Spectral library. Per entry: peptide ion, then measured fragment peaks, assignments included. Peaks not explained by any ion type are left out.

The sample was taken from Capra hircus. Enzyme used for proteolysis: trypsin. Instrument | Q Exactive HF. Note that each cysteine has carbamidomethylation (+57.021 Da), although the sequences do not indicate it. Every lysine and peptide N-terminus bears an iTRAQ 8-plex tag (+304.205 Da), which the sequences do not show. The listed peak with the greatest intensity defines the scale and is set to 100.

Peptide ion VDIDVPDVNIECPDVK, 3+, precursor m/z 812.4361
133.043 10 Imm-C(cam)
185.092 8 internal-PD-CO
200.140 9 internal-NI-CO
213.087 57 internal-PD
228.134 6 internal-NI
305.210 9 intact tag
312.155 16 internal-DVP
381.736 7 y4^2
404.277 24 b1
426.199 25 internal-PDVN
451.315 38 y1
519.304 38 b2
550.382 23 y2
632.389 11 b3
665.408 6 y3
747.416 100 b4
762.461 36 y4
818.489 8 a5
846.483 65 b5
922.497 7 y5
1051.528 5 y6
1058.561 23 b7
1157.629 5 b8
P(correct): 99%

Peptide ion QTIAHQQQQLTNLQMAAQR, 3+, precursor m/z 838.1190
101.072 30 Imm-Q
110.071 100 Imm-H
175.120 33 y1
428.247 17 b5^2
433.266 36 b1
445.253 19 y4
492.278 35 b6^2
516.305 19 b2-H2O
534.317 31 b2
556.308 15 b7^2
576.295 11 y5
647.401 33 b3
704.345 22 y6
718.438 52 b4
817.447 13 y7
855.498 16 b5
931.462 12 y8
1032.522 29 y9
1145.615 24 y10
P(correct): 99%